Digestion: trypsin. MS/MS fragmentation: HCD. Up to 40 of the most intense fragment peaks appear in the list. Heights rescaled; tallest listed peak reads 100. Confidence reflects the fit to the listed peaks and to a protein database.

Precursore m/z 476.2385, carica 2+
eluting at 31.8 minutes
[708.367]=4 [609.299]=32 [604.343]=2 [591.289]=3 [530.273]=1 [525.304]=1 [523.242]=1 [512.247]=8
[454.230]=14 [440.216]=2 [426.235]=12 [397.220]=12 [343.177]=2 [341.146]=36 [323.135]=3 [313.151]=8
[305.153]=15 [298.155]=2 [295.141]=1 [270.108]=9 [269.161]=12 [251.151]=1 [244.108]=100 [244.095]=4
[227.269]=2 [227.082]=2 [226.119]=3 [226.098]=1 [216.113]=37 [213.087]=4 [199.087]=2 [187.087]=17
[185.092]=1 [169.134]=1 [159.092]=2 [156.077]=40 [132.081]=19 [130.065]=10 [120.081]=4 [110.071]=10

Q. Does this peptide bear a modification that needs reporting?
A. Modifications to report: none.

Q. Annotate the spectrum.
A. 156.077 = y1 +H | 269.161 = y2 +I | 397.220 = y4 +GA | 512.247 = y5 +D | 609.299 = y6 +P | 305.153 = y6 2+ | 708.367 = y7 +V | 244.108 = b2 +GW | 343.177 = b3 +V | 251.151 = y2-H2O | 591.289 = y6-H2O | 226.098 = b2-H2O | 216.113 = a2 | 185.092 = int. PD-CO | 213.087 = int. PD | 244.095 = int. DGA | 270.108 = int. PDG | 341.146 = int. PDGA | 454.230 = int. PDGAI | 110.071 = immonium H | 159.092 = immonium W

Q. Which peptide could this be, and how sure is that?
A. GWVPDGAIH
Reliability: confident

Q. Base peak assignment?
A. That peak, m/z 244.108, is b2: the first 2 residues (GW), charge 1+.

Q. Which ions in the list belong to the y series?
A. y1, y2, y4, y5, y6 and y7.